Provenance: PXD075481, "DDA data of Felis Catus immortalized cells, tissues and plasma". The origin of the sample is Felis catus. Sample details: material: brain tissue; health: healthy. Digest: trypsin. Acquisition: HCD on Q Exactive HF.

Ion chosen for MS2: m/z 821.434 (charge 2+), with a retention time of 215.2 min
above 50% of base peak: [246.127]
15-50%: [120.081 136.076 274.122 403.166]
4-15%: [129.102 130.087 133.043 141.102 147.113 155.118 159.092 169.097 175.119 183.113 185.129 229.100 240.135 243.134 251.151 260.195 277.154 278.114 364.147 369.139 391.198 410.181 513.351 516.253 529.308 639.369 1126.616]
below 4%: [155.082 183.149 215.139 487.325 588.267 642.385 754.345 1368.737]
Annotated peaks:
- y1-H2O, 129.102
- y1-NH3, 130.087
- a1, 133.043
- Imm-Y, 136.076
- y1, 147.113
- internal LA, 185.129
- internal LE-CO, 215.139
- internal LE, 243.134
- a2, 246.127
- y2, 260.195
- b2, 274.122
- internal YL, 277.154
- internal YN, 278.114
- internal LYN, 391.198
- b3, 403.166
- y4, 487.325
- b4, 516.253
- y9, 1126.616
- y11, 1368.737
Best match: C[+57.0215]LELAEYLYNIIK 99%
PTMs: carbamidomethylation on C1 | Elemental formula: C76H120N16O22S | Calculated monoisotopic mass: 1640.8484 Da | Bond coverage: 6 of 12 | Protein: Glutamate decarboxylase 2 (GAD2, A0ABI7YK01) | Location: 474-486 | Measured neutral mass: 1640.853 Da | Residues whose order the peaks leave open: C1-L2, A5-Y9, N10-I11